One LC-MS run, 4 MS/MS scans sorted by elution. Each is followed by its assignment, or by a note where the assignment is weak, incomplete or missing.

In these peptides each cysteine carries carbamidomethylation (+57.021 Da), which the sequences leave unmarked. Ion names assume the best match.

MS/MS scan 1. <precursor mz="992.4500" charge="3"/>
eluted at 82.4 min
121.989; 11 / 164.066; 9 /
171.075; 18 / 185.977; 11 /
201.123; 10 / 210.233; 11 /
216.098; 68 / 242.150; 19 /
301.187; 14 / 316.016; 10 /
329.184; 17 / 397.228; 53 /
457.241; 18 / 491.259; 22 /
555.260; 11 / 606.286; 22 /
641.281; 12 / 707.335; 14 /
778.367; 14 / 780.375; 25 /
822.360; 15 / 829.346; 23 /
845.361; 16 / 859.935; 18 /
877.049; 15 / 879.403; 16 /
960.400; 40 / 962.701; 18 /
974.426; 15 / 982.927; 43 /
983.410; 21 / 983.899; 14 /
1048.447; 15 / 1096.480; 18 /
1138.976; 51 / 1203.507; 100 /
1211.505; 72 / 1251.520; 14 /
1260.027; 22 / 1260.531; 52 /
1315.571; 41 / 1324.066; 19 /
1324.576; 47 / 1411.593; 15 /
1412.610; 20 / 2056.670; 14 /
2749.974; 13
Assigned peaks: {"y22 2+": 1203.507, "b3": 216.098, "y23 2+ iso1": 1260.531, "y21 2+": 1138.976, "y24 2+ iso1": 1324.576, "b13-H2O": 1315.571, "y5": 491.259, "y23 2+": 1260.027, "y6": 606.286, "y24 2+": 1324.066, "int GAL": 242.150, "b5": 457.241, "b4": 329.184, "y16 2+": 879.403, "a4": 301.187, "y8": 778.367, "y7": 707.335, "y23-NH3 2+": 1251.520}
Top hit: SGALQIESSEESDQGKYECVATN[Deamidated]SAGTR [strong]
Elemental formula: C119H191N35O52S | Source protein: Receptor-type tyrosine-protein phosphatase F (PTPRF, P10586)

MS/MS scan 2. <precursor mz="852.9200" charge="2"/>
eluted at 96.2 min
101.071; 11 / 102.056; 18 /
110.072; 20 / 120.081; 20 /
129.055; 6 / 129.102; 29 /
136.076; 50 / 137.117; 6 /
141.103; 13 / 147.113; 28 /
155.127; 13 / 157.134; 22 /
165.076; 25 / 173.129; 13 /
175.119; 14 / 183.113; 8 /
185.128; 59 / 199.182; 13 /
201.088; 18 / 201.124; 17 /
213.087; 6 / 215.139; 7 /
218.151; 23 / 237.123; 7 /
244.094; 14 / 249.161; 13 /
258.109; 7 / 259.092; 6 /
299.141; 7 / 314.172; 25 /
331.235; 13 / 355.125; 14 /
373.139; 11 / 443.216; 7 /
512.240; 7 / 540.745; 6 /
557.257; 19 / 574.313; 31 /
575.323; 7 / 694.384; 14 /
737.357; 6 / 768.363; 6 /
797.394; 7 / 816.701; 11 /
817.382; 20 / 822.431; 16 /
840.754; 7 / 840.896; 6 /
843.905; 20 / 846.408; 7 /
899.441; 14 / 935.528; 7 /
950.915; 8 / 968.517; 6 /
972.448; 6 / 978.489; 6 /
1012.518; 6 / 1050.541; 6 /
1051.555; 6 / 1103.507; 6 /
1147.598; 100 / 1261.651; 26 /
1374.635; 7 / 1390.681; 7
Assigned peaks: {"y10": 1147.598, "b2": 185.128, "imm(Y)": 136.076, "y10 2+": 574.313, "y1-H2O": 129.102, "y1": 147.113, "y11": 1261.651, "b3": 314.172, "y2": 218.151, "a2": 157.134, "precursor-NH3 2+": 843.905, "b5": 557.257, "imm(E)": 102.056, "int AE": 201.088, "y2-NH3": 201.124, "y7": 822.431, "int EEN-H2O": 355.125, "int EN": 244.094, "y6": 694.384, "y3": 331.235, "imm(Q)": 101.071, "int EEN": 373.139, "b4": 443.216, "y8": 935.528, "y12": 1390.681, "int QE": 258.109, "int PD": 213.087, "int EE": 259.092, "y9": 1050.541}
Top hit: LAEENPDLQEAYIAK isolated at M+1 [strong]
Elemental formula: C75H118N18O27 | Source protein: Ganglioside-induced differentiation-associated protein 1 (GDAP1, Q8TB36)

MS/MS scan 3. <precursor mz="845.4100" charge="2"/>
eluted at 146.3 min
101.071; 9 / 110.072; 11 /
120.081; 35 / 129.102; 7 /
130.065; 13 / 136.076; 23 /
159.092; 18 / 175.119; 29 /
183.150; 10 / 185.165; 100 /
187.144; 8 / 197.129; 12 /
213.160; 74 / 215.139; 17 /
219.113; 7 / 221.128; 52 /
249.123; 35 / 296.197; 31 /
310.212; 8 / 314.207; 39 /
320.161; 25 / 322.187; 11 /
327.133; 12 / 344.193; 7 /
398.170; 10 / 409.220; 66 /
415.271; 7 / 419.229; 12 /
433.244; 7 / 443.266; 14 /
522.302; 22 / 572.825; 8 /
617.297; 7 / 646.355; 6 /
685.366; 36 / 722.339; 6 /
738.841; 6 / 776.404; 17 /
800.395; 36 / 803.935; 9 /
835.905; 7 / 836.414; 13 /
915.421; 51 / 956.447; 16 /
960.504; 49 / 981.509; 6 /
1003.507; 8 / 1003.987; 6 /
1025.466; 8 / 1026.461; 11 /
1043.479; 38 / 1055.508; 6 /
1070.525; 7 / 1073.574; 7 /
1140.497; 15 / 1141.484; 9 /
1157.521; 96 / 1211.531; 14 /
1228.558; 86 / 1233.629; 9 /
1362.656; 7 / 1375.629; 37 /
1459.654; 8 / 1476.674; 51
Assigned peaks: {"a2": 185.165, "y9": 1157.521, "y10": 1228.558, "b2": 213.160, "y3": 409.220, "int TF-CO": 221.128, "y7": 915.421, "y12": 1476.674, "b3": 314.207, "y8": 1043.479, "y11": 1375.629, "y6": 800.395, "y5": 685.366, "int TF": 249.123, "imm(F)": 120.081, "b3-H2O": 296.197, "y1": 175.119, "int TFA": 320.161, "imm(Y)": 136.076, "y4": 522.302, "int IT": 215.139, "y9-NH3": 1140.497, "b4-H2O": 443.266, "y10-NH3": 1211.531, "precursor-H2O 2+ iso1": 836.414, "int IT-H2O": 197.129, "y8-NH3": 1026.461, "y2": 322.187, "imm(Q)": 101.071, "y8-H2O": 1025.466, "y12-NH3": 1459.654, "int IT-CO": 187.144, "int FA": 219.113, "precursor-H2O 2+": 835.905, "int ITFA": 433.244, "y12 2+": 738.841, "b6": 646.355}
Top hit: VITFANQDDYISFR isolated at M+1 [strong]
Elemental formula: C77H113N19O24 | Source protein: U3 small nucleolar ribonucleoprotein protein IMP4 (IMP4, Q96G21)

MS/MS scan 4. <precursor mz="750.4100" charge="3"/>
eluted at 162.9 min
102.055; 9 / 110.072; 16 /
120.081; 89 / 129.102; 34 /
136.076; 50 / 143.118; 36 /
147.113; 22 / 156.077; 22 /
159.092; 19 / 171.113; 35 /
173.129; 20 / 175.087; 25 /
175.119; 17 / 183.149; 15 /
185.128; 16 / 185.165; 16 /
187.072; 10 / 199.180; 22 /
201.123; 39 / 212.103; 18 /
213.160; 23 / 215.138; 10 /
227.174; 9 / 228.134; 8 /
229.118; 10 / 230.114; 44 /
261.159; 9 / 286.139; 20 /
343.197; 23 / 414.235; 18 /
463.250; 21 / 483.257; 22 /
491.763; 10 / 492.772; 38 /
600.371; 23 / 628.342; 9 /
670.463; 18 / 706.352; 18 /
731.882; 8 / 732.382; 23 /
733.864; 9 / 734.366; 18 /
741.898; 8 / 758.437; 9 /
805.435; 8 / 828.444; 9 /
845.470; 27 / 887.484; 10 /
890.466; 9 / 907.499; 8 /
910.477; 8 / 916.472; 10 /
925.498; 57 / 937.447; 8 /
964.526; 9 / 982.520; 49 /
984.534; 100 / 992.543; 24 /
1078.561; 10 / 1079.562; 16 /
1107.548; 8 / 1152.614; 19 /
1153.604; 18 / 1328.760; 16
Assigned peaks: {"y9": 925.498, "y10": 982.520, "b2": 230.114, "y1-H2O": 129.102, "b3": 343.197, "y1": 147.113, "y9 2+": 463.250, "y12": 1152.614, "b2-H2O": 212.103, "b4": 414.235, "b11-NH3": 1079.562, "y10 2+": 491.763, "y8": 828.444, "int GIG": 228.134}
Top hit: TQIAPGSQTVLGIGPGPADLIDK isolated at M+1 [moderate]; or TQIAPGSQ[Deamidated]TVLGIGPGPADLIDK [very weak]
Source protein: Peptidyl-tRNA hydrolase 2, mitochondrial (PTRH2, Q9Y3E5)

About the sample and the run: Organism: Homo sapiens. Proteins were cut into peptides with trypsin. Acquired with HCD fragmentation.